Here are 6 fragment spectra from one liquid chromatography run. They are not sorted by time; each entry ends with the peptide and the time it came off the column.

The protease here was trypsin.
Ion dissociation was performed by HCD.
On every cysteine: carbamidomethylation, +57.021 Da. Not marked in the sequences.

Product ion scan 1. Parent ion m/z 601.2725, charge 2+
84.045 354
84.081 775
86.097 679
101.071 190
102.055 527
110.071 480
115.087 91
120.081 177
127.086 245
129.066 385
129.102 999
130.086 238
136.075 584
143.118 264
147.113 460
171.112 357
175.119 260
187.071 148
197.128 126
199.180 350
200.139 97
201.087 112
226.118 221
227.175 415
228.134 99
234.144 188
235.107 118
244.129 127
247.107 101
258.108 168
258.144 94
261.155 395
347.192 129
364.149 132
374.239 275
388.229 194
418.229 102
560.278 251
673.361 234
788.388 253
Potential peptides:
#1 AGEYAEYAAEK (confidence 0.99)
Interpreted peaks:
84.045 354 imm E-H2O
84.081 775 imm K-NH3
86.097 679 ?
101.071 190 a2
102.055 527 imm E
110.071 480 ?
115.087 91 ?
120.081 177 ?
127.086 245 ?
129.066 385 b2
129.102 999 y1-H2O
130.086 238 y1-NH3
136.075 584 imm Y
143.118 264 ?
147.113 460 y1
171.112 357 ?
175.119 260 ?
187.071 148 ?
197.128 126 ?
199.180 350 ?
200.139 97 ?
201.087 112 ?
226.118 221 ?
227.175 415 ?
228.134 99 ?
234.144 188 ?
235.107 118 ?
244.129 127 ?
247.107 101 ?
258.108 168 b3
258.144 94 y2-H2O
261.155 395 ?
347.192 129 y3
364.149 132 EYA internal
374.239 275 ?
388.229 194 ?
418.229 102 y4
560.278 251 ?
673.361 234 ?
788.388 253 ?
RT: 19.9 min

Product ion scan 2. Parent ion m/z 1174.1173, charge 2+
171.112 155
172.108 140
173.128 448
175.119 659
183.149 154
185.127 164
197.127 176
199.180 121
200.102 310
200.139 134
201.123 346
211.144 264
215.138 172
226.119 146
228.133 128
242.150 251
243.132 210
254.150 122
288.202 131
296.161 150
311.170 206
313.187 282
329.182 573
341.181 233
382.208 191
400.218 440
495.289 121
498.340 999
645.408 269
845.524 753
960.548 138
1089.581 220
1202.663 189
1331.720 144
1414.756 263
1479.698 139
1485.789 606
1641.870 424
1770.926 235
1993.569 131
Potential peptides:
#1 SIQALEGVAM[+15.9949]ELEDSLFPLLR (confidence 0.99)
Interpreted peaks:
171.112 155 VA internal
172.108 140 QA-CO internal
173.128 448 a2
175.119 659 y1
183.149 154 PL-CO internal
185.127 164 AL internal
197.127 176 ?
199.180 121 ?
200.102 310 QA internal
200.139 134 ?
201.123 346 b2
211.144 264 PL internal
215.138 172 LE-CO internal
226.119 146 ?
228.133 128 GVA internal
242.150 251 IQ internal
243.132 210 LE internal
254.150 122 ?
288.202 131 y2
296.161 150 ?
311.170 206 b3-H2O
313.187 282 IQA internal
329.182 573 b3
341.181 233 ?
382.208 191 b4-H2O
400.218 440 b4
495.289 121 b5-H2O
498.340 999 y4
645.408 269 y5
845.524 753 y7
960.548 138 y8
1089.581 220 ?
1202.663 189 ?
1331.720 144 y11
1414.756 263 y12-CH4SO
1479.698 139 ?
1485.789 606 y13-CH4SO
1641.870 424 ?
1770.926 235 y16-CH4SO
1993.569 131 ?
RT: 76.5 min

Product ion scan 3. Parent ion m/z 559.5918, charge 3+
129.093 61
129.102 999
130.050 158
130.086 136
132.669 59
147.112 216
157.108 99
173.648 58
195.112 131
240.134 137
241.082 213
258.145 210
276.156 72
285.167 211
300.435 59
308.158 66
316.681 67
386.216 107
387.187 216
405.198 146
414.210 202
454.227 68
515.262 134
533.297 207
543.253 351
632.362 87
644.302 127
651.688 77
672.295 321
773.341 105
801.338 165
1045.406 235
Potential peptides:
#1 RQEEEEEDVKEEK (confidence 0.99)
Interpreted peaks:
129.093 61 ?
129.102 999 y1-H2O
130.050 158 ?
130.086 136 y1-NH3
132.669 59 ?
147.112 216 y1
157.108 99 ?
173.648 58 ?
195.112 131 ?
240.134 137 ?
241.082 213 ?
258.145 210 y2-H2O
276.156 72 y2
285.167 211 b2
300.435 59 ?
308.158 66 ?
316.681 67 y5^2
386.216 107 a3
387.187 216 y3-H2O
405.198 146 y3
414.210 202 b3
454.227 68 ?
515.262 134 ?
533.297 207 y4
543.253 351 b4
632.362 87 y5
644.302 127 a5
651.688 77 ?
672.295 321 b5
773.341 105 a6
801.338 165 b6
1045.406 235 b8
RT: 9.8 min

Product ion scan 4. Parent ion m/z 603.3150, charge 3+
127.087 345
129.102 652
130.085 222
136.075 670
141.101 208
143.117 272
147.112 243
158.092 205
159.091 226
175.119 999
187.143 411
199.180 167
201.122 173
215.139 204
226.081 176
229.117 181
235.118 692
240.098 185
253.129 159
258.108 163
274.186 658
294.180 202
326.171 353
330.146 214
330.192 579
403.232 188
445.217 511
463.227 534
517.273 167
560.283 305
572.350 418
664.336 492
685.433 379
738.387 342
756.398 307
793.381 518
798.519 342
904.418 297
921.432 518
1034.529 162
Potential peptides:
#1 HPLDPLTIQEFNEVR (confidence 0.99)
Interpreted peaks:
127.087 345 ?
129.102 652 ?
130.085 222 ?
136.075 670 ?
141.101 208 ?
143.117 272 ?
147.112 243 ?
158.092 205 y1-NH3
159.091 226 ?
175.119 999 y1
187.143 411 LT-CO internal
199.180 167 ?
201.122 173 LD-CO internal
215.139 204 LT internal
226.081 176 ?
229.117 181 LD internal
235.118 692 b2
240.098 185 QE-H2O internal
253.129 159 ?
258.108 163 QE internal
274.186 658 y2
294.180 202 ?
326.171 353 PLD internal
330.146 214 ?
330.192 579 b3-H2O
403.232 188 y3
445.217 511 b4-H2O
463.227 534 b4
517.273 167 y4
560.283 305 b5
572.350 418 ?
664.336 492 y5
685.433 379 ?
738.387 342 ?
756.398 307 b7-H2O
793.381 518 y6
798.519 342 ?
904.418 297 y7-NH3
921.432 518 y7
1034.529 162 y8
RT: 48.6 min

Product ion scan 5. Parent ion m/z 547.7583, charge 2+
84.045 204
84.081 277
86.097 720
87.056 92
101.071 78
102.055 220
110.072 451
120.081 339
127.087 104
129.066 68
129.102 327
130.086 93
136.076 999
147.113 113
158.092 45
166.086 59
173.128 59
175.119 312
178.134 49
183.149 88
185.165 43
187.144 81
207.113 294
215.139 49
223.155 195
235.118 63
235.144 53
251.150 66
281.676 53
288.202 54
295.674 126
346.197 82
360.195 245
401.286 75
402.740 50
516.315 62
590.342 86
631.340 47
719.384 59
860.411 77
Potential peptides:
#1 AYNDDDLIR (confidence 0.99)
Interpreted peaks:
84.045 204 ?
84.081 277 ?
86.097 720 imm L/I
87.056 92 imm N
101.071 78 ?
102.055 220 ?
110.072 451 ?
120.081 339 ?
127.087 104 ?
129.066 68 ?
129.102 327 ?
130.086 93 ?
136.076 999 imm Y
147.113 113 ?
158.092 45 y1-NH3
166.086 59 ?
173.128 59 ?
175.119 312 y1
178.134 49 ?
183.149 88 ?
185.165 43 ?
187.144 81 ?
207.113 294 a2
215.139 49 ?
223.155 195 ?
235.118 63 ?
235.144 53 ?
251.150 66 ?
281.676 53 ?
288.202 54 y2
295.674 126 ?
346.197 82 ?
360.195 245 ?
401.286 75 y3
402.740 50 ?
516.315 62 y4
590.342 86 ?
631.340 47 y5
719.384 59 ?
860.411 77 y7
RT: 24.7 min

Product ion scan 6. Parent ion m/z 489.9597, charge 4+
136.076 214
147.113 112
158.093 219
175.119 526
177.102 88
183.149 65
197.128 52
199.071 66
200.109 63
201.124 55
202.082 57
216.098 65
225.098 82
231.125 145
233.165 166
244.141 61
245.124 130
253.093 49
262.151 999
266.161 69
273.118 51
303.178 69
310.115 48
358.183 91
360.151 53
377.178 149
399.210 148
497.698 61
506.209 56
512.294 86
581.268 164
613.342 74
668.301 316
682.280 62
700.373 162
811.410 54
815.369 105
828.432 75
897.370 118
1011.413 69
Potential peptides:
#1 KHGDEDTNNMFSGFDSR (confidence 0.99)
Interpreted peaks:
136.076 214 ?
147.113 112 ?
158.093 219 y1-NH3
175.119 526 y1
177.102 88 ?
183.149 65 ?
197.128 52 ?
199.071 66 ?
200.109 63 ?
201.124 55 ?
202.082 57 ?
216.098 65 TN internal
225.098 82 ?
231.125 145 ?
233.165 166 ?
244.141 61 y2-H2O
245.124 130 y2-NH3
253.093 49 ?
262.151 999 y2
266.161 69 b2
273.118 51 ?
303.178 69 ?
310.115 48 HGD internal
358.183 91 ?
360.151 53 y3-NH3
377.178 149 y3
399.210 148 ?
497.698 61 b9-NH3^2
506.209 56 b9^2
512.294 86 ?
581.268 164 y5
613.342 74 ?
668.301 316 y6
682.280 62 b6
700.373 162 ?
811.410 54 ?
815.369 105 y7
828.432 75 ?
897.370 118 b8
1011.413 69 b9
RT: 26.7 min